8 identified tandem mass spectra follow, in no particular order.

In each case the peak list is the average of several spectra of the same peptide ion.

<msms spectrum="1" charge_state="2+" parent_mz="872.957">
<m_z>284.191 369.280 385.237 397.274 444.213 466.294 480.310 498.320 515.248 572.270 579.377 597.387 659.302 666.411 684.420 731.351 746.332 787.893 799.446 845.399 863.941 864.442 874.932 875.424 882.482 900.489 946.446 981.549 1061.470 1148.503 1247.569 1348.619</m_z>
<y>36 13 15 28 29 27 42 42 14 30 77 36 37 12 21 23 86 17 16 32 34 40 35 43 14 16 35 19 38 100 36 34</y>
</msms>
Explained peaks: 444.213 is y4+; 515.248 is y5+; 572.270 is y6+; 659.302 is y7+; 746.332 is y8+; 845.399 is y9+; 946.446 is y10+; 1061.470 is y11+; 1148.503 is y12+; 1247.569 is y13+; 1348.619 is y14+; 731.351 is y15++; 787.893 is y16++; 284.191 is b3+; 397.274 is b4+; 498.320 is b5+; 597.387 is b6+; 684.420 is b7+; 799.446 is b8+; 900.489 is b9+; 480.310 is b5-H2O+; 579.377 is b6-H2O+; 666.411 is b7-H2O+; 882.482 is b9-H2O+; 981.549 is b10-H2O+; 369.280 is a4+; 863.941 is p-H2O++; 864.442 is p-H2O++ isotope
Top hit: VAILTVSDTVSSGAGPDR
Match probability: 99%
Lower-ranked matches: n/a
Mods: none
Theoretical neutral mass: 1743.9003 Da

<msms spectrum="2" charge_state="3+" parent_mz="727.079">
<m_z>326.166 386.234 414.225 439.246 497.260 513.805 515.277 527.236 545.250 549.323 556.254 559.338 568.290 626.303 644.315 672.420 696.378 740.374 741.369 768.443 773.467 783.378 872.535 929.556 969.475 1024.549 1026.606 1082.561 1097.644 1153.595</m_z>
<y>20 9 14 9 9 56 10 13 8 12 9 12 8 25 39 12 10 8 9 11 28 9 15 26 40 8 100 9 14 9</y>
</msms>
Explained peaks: 559.338 is y5+; 672.420 is y6+; 773.467 is y7+; 872.535 is y8+; 929.556 is y9+; 1026.606 is y10+; 513.805 is y10++; 1097.644 is y11+; 549.323 is y11++; 768.443 is y15++; 414.225 is b4+; 515.277 is b5+; 644.315 is b6+; 741.369 is b7+; 969.475 is b9+; 1082.561 is b10+; 1153.595 is b11+; 497.260 is b5-H2O+; 626.303 is b6-H2O+; 386.234 is a4+; 326.166 is int PLD; 439.246 is int PLDI
Top hit: VSQVTEPLDIAPGVTLLDALK
Match probability: 99%
Lower-ranked matches: n/a
Mods: none
Theoretical neutral mass: 2178.2148 Da

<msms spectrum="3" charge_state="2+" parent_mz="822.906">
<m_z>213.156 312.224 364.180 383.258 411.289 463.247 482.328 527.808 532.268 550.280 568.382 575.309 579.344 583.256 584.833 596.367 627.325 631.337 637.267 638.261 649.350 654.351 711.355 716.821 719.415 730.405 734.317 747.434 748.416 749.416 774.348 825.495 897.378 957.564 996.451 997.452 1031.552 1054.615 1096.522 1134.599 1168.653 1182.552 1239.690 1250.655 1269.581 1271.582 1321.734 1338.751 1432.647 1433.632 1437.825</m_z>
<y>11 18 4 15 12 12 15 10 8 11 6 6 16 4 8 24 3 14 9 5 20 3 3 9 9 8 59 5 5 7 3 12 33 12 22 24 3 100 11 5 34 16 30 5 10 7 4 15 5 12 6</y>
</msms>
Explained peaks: 637.267 is y5+; 734.317 is y6+; 897.378 is y7+; 996.451 is y8+; 1182.552 is y10+; 1269.581 is y11+; 1432.647 is y12+; 716.821 is y12++; 213.156 is b2+; 463.247 is b4+; 550.280 is b5+; 649.350 is b6+; 748.416 is b7+; 583.256 is y10-NH3++; 532.268 is b5-H2O+; 631.337 is b6-H2O+; 730.405 is b7-H2O+; 364.180 is int LYS; 638.261 is y5+ isotope; 997.452 is y8+ isotope
Top hit: VLYSSVVYPHNYGF
Match probability: 99%
Lower-ranked matches: n/a
Mods: none
Theoretical neutral mass: 1643.7984 Da

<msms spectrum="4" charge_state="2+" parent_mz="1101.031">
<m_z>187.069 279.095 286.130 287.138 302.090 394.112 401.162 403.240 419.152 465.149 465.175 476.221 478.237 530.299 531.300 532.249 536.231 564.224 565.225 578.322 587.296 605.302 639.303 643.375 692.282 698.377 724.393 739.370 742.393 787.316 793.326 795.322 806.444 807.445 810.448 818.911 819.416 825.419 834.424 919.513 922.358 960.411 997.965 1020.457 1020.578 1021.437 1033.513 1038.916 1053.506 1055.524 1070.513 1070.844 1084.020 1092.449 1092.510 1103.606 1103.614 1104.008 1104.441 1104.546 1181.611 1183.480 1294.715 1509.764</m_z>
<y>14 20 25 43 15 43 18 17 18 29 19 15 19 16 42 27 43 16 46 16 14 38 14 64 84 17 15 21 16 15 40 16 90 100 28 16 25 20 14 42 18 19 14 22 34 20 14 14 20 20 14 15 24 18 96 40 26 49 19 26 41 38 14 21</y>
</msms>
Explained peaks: 530.299 is y4+; 643.375 is y5+; 806.444 is y6+; 919.513 is y7+; 1020.578 is y8+; 1509.764 is y12+; 819.416 is y13++; 279.095 is b2+; 394.112 is b3+; 465.149 is b4+; 564.224 is b5+; 692.282 is b6+; 793.326 is b7+; 1021.437 is b9+; 536.231 is a5+; 1092.510 is p-NH3++; 302.090 is int DDA; 401.162 is int DDAV
Top hit: YDDAVQTN[Deamidated]LC[Carbamidomethyl]TIYLQQVR
Match probability: 95%
Lower-ranked matches: n/a
Mods: deamidation on N8 and carbamidomethylation on C10
Theoretical neutral mass: 2200.0470 Da

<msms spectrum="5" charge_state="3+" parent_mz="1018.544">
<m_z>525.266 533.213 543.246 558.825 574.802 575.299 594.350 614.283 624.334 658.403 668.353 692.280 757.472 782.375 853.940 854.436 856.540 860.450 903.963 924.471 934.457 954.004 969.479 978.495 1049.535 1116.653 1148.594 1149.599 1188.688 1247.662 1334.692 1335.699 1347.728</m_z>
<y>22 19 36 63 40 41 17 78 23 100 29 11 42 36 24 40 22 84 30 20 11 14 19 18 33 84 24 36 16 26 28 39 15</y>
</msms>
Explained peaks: 658.403 is y6+; 757.472 is y7+; 856.540 is y8+; 1116.653 is y10+; 558.825 is y10++; 594.350 is y11++; 1347.728 is y12+; 860.450 is y15++; 903.963 is y16++; 543.246 is b6+; 614.283 is b7+; 782.375 is b9+; 978.495 is b11+; 1049.535 is b12+; 1148.594 is b13+; 1247.662 is b14+; 1334.692 is b15+; 533.213 is int PQFC[Carbamidomethyl]; 1335.699 is b15+ isotope
Top hit: YGGPPAAPAPVAVVSPQFC[Carbamidomethyl]APYVVPLTVTK
Match probability: 90%
Lower-ranked matches: n/a
Mods: carbamidomethylation on C19
Theoretical neutral mass: 3052.6096 Da

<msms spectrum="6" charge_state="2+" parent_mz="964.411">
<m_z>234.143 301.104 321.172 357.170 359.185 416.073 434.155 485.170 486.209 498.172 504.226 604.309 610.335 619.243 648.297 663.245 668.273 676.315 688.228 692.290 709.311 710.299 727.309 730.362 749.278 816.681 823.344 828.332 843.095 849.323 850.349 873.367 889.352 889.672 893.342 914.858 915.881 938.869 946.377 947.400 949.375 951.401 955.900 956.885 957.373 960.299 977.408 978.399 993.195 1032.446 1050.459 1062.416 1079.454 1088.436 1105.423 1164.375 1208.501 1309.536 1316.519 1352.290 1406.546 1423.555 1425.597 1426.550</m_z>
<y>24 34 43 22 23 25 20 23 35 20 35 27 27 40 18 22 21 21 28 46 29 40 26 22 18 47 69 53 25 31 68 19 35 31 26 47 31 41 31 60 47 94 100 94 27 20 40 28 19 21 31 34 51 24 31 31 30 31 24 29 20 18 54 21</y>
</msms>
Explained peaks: 234.143 is y2+; 321.172 is y3+; 709.311 is y6+; 823.344 is y7+; 951.401 is y8+; 1079.454 is y9+; 1208.501 is y10+; 1309.536 is y11+; 914.858 is y16++; 504.226 is b5+; 619.243 is b6+; 849.323 is b8+; 977.408 is b9+; 1105.423 is b10+; 692.290 is y6-NH3+; 1062.416 is y9-NH3+; 1406.546 is y12-H2O+; 357.170 is b4-H2O+; 486.209 is b5-H2O+; 1088.436 is b10-NH3+; 1316.519 is b12-H2O+; 955.900 is p-NH3++; 978.399 is b9+ isotope
Top hit: VSSTEDTEQQNDSWSSK
Match probability: 99%
Lower-ranked matches: n/a
Mods: none
Theoretical neutral mass: 1926.8079 Da

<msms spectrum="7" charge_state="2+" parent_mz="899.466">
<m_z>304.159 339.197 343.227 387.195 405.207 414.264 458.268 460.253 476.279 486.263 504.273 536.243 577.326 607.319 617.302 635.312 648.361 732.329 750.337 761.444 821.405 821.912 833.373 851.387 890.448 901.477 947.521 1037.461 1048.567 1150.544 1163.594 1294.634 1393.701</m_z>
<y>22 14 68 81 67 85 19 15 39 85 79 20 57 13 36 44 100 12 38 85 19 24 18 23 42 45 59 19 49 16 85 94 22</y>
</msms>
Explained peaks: 343.227 is y3+; 414.264 is y4+; 577.326 is y5+; 648.361 is y6+; 761.444 is y7+; 947.521 is y8+; 1048.567 is y9+; 1163.594 is y10+; 1294.634 is y11+; 1393.701 is y12+; 821.405 is y14++; 304.159 is b3+; 405.207 is b4+; 504.273 is b5+; 635.312 is b6+; 750.337 is b7+; 851.387 is b8+; 1037.461 is b9+; 1150.544 is b10+; 387.195 is b4-H2O+; 486.263 is b5-H2O+; 617.302 is b6-H2O+; 732.329 is b7-H2O+; 833.373 is b8-H2O+; 476.279 is a5+; 607.319 is a6+; 890.448 is p-H2O++; 821.912 is y14++ isotope
Top hit: VGFTVMDTWLAYAPVK
Match probability: 99%
Lower-ranked matches: n/a
Mods: none
Theoretical neutral mass: 1796.9171 Da

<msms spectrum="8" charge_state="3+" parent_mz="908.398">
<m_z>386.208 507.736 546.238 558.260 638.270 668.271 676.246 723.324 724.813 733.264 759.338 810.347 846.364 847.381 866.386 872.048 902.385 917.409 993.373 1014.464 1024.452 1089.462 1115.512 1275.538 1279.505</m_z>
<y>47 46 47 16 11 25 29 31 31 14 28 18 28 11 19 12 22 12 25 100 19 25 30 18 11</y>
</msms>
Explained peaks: 386.208 is y3+; 546.238 is y4+; 759.338 is y6+; 846.364 is y7+; 917.409 is y8+; 1014.464 is y9+; 507.736 is y9++; 1115.512 is y10+; 558.260 is y10++; 1275.538 is y11+; 638.270 is y11++; 723.324 is y13++; 1024.452 is y19++; 676.246 is b6+; 733.264 is b7+; 993.373 is b9+; 902.385 is p-H2O+++; 847.381 is y7+ isotope
Top hit: VAC[Carbamidomethyl]C[Carbamidomethyl]GQGPYN[Deamidated]GIGLC[Carbamidomethyl]TPASNVC[Carbamidomethyl]PNR
Match probability: 99%
Lower-ranked matches: n/a
Mods: carbamidomethylation on C3, carbamidomethylation on C4, deamidation on N10, carbamidomethylation on C15 and carbamidomethylation on C22
Theoretical neutral mass: 2722.1720 Da

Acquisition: This sample is of Zea mays origin. Peptide fragmentation: CID.